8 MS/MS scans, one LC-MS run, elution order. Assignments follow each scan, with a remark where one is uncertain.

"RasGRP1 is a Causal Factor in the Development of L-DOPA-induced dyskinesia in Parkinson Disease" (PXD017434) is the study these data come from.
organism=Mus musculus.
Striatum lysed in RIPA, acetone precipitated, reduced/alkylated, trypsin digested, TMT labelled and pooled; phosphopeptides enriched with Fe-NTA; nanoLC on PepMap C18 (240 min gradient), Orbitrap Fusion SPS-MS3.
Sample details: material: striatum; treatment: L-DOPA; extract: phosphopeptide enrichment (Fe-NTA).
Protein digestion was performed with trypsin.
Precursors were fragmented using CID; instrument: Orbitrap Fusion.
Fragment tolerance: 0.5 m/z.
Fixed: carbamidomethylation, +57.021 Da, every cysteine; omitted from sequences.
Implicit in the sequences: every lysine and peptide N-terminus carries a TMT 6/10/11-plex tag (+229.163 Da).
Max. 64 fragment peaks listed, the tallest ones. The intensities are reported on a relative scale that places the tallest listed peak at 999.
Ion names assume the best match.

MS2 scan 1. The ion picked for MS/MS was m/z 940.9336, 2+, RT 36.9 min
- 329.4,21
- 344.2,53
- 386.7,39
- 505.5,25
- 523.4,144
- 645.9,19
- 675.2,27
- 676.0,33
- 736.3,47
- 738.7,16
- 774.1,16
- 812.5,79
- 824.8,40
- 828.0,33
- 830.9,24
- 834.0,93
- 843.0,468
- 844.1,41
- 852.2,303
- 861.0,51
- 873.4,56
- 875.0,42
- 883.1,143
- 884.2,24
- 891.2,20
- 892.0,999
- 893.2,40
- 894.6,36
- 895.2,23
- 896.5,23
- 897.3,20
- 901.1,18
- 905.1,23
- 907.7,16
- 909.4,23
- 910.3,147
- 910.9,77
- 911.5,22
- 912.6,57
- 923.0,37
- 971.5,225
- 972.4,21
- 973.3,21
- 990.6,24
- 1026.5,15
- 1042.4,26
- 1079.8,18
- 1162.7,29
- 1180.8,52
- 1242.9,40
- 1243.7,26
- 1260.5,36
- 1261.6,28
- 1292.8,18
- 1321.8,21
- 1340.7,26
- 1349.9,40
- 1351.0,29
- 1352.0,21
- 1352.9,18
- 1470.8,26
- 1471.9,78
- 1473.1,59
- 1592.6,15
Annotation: 329.4 is y3, 523.4 is y5, 812.5 is b7-H3PO4, 873.4 is y9-H3PO4, 892.0 is parent-H3PO4 2+, 909.4 is b8-H3PO4, 910.3 is b7, 971.5 is y9, 972.4 is y9 iso1, 990.6 is b8-NH3, 1042.4 is y10, 1260.5 is b11-H3PO4, 1261.6 is b11-H3PO4 iso1
Candidates, best first:
- RGSS(+79.97)AAAPPSS(+79.97)PPPGR (low, 45%)
- RGS(+79.97)SAAAPPSS(+79.97)PPPGR (very low, 35%)
Same sequence; the site is what is uncertain.
Measured neutral mass: 1879.853 Da

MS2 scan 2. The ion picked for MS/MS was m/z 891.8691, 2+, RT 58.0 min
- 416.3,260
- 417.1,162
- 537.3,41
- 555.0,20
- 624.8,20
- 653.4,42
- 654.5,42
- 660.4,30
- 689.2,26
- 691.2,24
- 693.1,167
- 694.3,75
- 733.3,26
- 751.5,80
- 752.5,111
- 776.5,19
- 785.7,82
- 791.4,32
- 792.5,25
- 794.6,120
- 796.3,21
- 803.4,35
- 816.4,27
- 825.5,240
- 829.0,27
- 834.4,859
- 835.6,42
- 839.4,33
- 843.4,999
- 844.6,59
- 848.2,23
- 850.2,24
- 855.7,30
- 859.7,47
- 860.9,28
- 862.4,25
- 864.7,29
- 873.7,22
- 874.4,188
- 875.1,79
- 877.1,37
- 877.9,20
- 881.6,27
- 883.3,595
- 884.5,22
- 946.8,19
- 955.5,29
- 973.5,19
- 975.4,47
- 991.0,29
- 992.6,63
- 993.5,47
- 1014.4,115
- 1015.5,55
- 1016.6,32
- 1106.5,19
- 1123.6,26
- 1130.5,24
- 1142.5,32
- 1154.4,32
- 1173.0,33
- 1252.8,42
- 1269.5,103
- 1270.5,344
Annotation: 416.3 is y4, 537.3 is b3, 653.4 is y7-H3PO4, 751.5 is y7, 791.4 is b5, 883.3 is parent-H2O 2+, 992.6 is y10, 993.5 is y10 iso1, 1014.4 is b8-H2O, 1015.5 is b8-H2O iso1, 1142.5 is y11-NH3, 1269.5 is b11-H3PO4
Candidates, best first:
- SGYSS(+79.97)PGSPGT(+79.97)PGSR (medium, 70%)
- SGYSS(+79.97)PGS(+79.97)PGTPGSR (very low, 15%)
- SGYS(+79.97)SPGSPGT(+79.97)PGSR (very low, 5%)
Same sequence; the site is what is uncertain.
Species: Mus musculus
Measured neutral mass: 1781.724 Da

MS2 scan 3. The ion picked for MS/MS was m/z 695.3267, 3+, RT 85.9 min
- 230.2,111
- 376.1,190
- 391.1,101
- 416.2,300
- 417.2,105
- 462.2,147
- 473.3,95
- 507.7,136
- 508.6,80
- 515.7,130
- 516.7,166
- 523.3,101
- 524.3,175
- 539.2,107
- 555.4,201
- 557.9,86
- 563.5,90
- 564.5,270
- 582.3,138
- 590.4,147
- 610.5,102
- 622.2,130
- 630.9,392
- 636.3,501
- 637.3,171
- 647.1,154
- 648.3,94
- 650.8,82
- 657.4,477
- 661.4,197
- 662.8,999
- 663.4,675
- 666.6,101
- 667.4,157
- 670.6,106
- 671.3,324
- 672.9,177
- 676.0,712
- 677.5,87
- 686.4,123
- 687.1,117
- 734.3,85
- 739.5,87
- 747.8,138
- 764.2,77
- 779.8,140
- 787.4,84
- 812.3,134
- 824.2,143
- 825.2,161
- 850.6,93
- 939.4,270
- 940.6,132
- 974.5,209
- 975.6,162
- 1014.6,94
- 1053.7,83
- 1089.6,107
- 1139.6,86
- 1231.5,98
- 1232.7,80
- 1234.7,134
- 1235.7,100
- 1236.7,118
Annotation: 391.1 is y3, 416.2 is b5 2+, 462.2 is y4, 473.3 is b6 2+, 516.7 is b7 2+, 523.3 is b3-H3PO4, 524.3 is b8-H3PO4 2+, 564.5 is b8-H2O 2+, 590.4 is y5, 630.9 is b9 2+, 636.3 is b4-H3PO4, 637.3 is b4-H3PO4 iso1, 661.4 is y6, 662.8 is parent-H3PO4 3+, 676.0 is y12 2+, 734.3 is b4, 747.8 is b11 2+, 939.4 is y8, 940.6 is y8 iso1, 1014.6 is b7-H2O, 1139.6 is y10
Candidates, best first:
- SHS(+79.97)LPNSLDYAQASER (low, 55%)
- S(+79.97)HSLPNSLDYAQASER (low, 40%)
Same sequence; the site is what is uncertain.
Species: Mus musculus
Measured neutral mass: 2082.958 Da

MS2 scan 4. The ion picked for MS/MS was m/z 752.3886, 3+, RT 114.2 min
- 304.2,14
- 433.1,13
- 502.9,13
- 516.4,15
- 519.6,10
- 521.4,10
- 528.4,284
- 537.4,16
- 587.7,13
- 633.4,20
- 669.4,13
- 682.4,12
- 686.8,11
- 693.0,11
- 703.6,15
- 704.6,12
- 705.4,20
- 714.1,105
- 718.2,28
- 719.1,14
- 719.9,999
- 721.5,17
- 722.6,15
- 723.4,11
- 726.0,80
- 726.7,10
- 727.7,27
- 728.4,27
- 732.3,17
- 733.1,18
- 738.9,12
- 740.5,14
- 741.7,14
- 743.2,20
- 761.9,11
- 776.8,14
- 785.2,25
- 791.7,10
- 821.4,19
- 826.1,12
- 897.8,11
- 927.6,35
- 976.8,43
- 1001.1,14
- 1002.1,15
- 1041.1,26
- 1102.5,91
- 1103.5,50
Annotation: 528.4 is b3 or b6-H3PO4 2+, 633.4 is b8-H3PO4 2+, 718.2 is b9 2+, 719.9 is parent-H3PO4 3+, 927.6 is b13-H3PO4 2+, 1041.1 is b14 2+, 1102.5 is y9, 1103.5 is y9 iso1
Candidates, best first:
- GQLTKS(+79.97)PLAQMEEER (fairly high, 95%)
PTMs: phosphorylation on S6
Chemical formula: C87[13C]8H162N23[15N]2O33PS
Matched intensity: 66%
Species: Mus musculus
Measured neutral mass: 2254.144 Da

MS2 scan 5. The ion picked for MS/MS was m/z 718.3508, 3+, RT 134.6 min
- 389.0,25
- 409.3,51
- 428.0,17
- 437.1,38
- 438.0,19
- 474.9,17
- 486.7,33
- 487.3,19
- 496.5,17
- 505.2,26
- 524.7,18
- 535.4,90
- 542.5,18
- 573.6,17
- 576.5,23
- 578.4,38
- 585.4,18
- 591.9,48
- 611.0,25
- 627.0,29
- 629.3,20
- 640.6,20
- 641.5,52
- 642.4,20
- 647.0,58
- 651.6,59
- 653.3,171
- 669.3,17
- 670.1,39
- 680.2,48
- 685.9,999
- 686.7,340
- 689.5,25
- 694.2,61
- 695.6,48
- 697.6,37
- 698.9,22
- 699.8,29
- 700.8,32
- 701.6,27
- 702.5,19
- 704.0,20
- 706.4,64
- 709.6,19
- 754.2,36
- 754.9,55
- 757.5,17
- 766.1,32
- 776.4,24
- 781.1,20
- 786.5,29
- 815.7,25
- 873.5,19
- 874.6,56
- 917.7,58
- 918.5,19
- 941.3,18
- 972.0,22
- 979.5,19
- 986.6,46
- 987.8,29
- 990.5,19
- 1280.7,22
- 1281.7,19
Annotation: 409.3 is y3, 535.4 is y9 2+, 641.5 is b4, 642.4 is b4 iso1, 651.6 is y11-H3PO4 2+, 685.9 is parent-H3PO4 3+, 689.5 is y6-NH3, 706.4 is y6, 874.6 is y8-H3PO4, 917.7 is b6, 918.5 is b6 iso1, 986.6 is b7-H3PO4, 987.8 is b7-H3PO4 iso1, 1280.7 is b9, 1281.7 is b9 iso1
Candidates, best first:
- SPQVLYS(+79.97)PVS(+79.97)PLSPHR (medium, 75%)
- SPQVLYS(+79.97)PVSPLS(+79.97)PHR (very low, 20%)
Same sequence; the site is what is uncertain.
Species: Mus musculus
Measured neutral mass: 2152.031 Da

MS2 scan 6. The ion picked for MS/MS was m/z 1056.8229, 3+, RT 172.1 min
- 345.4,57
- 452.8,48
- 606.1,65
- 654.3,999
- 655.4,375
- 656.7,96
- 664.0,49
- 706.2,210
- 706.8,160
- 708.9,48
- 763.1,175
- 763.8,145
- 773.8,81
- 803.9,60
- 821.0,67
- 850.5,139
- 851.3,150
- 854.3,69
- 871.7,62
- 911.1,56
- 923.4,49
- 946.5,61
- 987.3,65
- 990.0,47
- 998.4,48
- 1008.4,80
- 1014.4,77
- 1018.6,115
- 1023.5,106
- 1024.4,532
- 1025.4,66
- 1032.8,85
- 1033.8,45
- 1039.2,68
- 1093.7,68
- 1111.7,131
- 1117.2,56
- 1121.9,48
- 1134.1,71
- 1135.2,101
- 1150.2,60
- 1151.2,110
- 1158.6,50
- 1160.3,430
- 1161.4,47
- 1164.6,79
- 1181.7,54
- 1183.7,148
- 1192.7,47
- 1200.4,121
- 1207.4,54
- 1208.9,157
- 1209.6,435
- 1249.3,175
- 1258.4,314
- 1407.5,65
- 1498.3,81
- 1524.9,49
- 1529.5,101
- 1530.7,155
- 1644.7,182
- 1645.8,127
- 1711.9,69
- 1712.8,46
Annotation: 654.3 is y6, 655.4 is y6 iso1, 664.0 is y12 2+, 706.2 is b4-H3PO4, 763.1 is y14 2+, 850.5 is y8, 946.5 is b15-H3PO4 2+, 990.0 is b16-H3PO4 2+, 998.4 is b6, 1024.4 is parent-H3PO4 3+, 1039.2 is b16 2+, 1134.1 is y22-H3PO4 2+, 1151.2 is b18-H2O 2+, 1160.3 is b18 2+, 1164.6 is b8-H3PO4, 1208.9 is b19 2+ or b20-H3PO4 2+, 1249.3 is b20-H2O 2+, 1258.4 is b20 2+, 1524.9 is y14, 1529.5 is b11, 1644.7 is b12, 1645.8 is b12 iso1
Candidates, best first:
- TYET(+79.97)PPPS(+79.97)PGLDPTFSNQPVPPDAVR (medium, 80%)
Measured neutral mass: 3167.447 Da

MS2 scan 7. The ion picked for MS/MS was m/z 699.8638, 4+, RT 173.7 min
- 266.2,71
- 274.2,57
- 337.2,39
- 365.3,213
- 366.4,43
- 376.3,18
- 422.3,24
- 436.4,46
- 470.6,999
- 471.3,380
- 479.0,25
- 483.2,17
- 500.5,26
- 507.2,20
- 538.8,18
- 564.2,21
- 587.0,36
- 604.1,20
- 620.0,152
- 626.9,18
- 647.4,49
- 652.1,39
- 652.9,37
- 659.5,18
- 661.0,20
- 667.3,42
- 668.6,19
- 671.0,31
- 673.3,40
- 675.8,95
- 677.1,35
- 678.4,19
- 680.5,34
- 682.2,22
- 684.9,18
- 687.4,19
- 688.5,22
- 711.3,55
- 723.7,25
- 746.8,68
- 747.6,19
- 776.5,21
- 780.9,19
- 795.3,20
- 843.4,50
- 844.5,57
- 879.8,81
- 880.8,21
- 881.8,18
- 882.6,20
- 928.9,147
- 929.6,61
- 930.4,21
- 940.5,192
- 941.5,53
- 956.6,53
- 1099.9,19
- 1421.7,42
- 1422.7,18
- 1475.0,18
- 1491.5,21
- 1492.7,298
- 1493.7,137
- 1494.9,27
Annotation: 274.2 is y2, 422.3 is y7 2+, 470.6 is y8 2+, 500.5 is y4, 647.4 is y5, 675.8 is parent-H3PO4 4+, 688.5 is y13 2+, 711.3 is b12 2+, 843.4 is y7, 879.8 is b16 2+, 928.9 is b17 2+ or b18-H3PO4 2+, 940.5 is y8, 941.5 is y8 iso1, 956.6 is b8-H3PO4, 1421.7 is b12, 1422.7 is b12 iso1, 1492.7 is b13, 1493.7 is b13 iso1
Candidates, best first:
- SVATGPMT(+79.97)PQAAAPPAVPPVFPEVR (medium, 65%)
- SVAT(+79.97)GPMTPQAAAPPAVPPVFPEVR (very low, 10%)
- S(+79.97)VATGPMTPQAAAPPAVPPVFPEVR (very low, 10%)
Same sequence; the site is what is uncertain.
Species: Mus musculus
Measured neutral mass: 2795.426 Da

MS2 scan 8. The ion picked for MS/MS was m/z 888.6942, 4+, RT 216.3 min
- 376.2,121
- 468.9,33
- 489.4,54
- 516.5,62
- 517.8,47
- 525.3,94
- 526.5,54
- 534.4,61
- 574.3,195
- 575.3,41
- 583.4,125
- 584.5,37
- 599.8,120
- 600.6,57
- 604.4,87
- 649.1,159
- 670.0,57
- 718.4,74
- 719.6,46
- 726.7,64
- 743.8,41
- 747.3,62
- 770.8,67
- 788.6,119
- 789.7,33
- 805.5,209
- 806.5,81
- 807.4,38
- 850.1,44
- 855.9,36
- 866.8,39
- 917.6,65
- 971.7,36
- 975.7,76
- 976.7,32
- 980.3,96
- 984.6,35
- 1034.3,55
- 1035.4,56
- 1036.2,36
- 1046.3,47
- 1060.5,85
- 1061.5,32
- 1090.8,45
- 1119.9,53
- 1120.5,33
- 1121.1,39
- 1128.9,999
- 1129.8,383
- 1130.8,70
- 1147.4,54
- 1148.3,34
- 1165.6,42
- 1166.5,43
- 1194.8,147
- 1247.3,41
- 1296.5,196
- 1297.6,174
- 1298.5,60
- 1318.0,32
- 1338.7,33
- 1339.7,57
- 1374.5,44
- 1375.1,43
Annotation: 376.2 is y1, 489.4 is y2, 583.4 is b9 2+, 599.8 is b10-H3PO4 2+, 604.4 is y3, 718.4 is y4, 805.5 is y5, 806.5 is y5 iso1, 980.3 is y16 2+, 1060.5 is y8, 1061.5 is y8 iso1, 1128.9 is y19 2+, 1165.6 is b9, 1296.5 is b10, 1297.6 is b10 iso1
Candidates, best first:
- S(+79.97)YSSSSGSLMPSLENLDLSQVAAISNDLK (very low, 20%)
- SY(+79.97)SSSSGSLMPSLENLDLSQVAAISNDLK (very low, 15%)
- SYSSS(+79.97)SGSLMPSLENLDLSQVAAISNDLK (very low, 10%)
- SYSSSS(+79.97)GSLMPSLENLDLSQVAAISNDLK (very low, 10%)
Same sequence; the site is what is uncertain.
Measured neutral mass: 3550.748 Da